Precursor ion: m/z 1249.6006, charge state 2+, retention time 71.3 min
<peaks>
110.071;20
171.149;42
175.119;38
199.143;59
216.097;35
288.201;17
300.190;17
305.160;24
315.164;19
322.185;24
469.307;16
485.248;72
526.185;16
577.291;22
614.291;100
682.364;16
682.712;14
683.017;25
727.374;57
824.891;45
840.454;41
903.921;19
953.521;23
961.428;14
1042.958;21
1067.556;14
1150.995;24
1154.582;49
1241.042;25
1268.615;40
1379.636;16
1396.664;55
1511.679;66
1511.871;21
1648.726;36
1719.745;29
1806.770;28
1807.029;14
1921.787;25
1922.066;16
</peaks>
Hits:
1. VVTNYN[Deamidated]SAHDQNSNLLIEYFR (about even, 50%)
2. VVTNYNSAHDQ[Deamidated]NSNLLIEYFR (less likely, 15%)
3. VVTN[Deamidated]YNSAHDQNSNLLIEYFR (less likely, 10%)
4. VVTNYNSAHDQN[Deamidated]SNLLIEYFR (less likely, 5%)
5. other (less likely, 20%)
Protein: Protein-glutamine gamma-glutamyltransferase 2 (TGM2, P21980); Species: Homo sapiens
Ions assigned (top candidate): y4 = 614.29, y3 = 485.25, b2 = 199.14, y5 = 727.37, a2 = 171.15, y6 = 840.45, y1 = 175.12, internal-TN = 216.10, y2 = 322.19, y2-17 = 305.16, b5 = 577.29, imm H = 110.07, internal-VTN = 315.16, b3 = 300.19

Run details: In terms of species, the sample is from Homo sapiens. Cleaved with trypsin. The spectra were recorded with HCD fragmentation.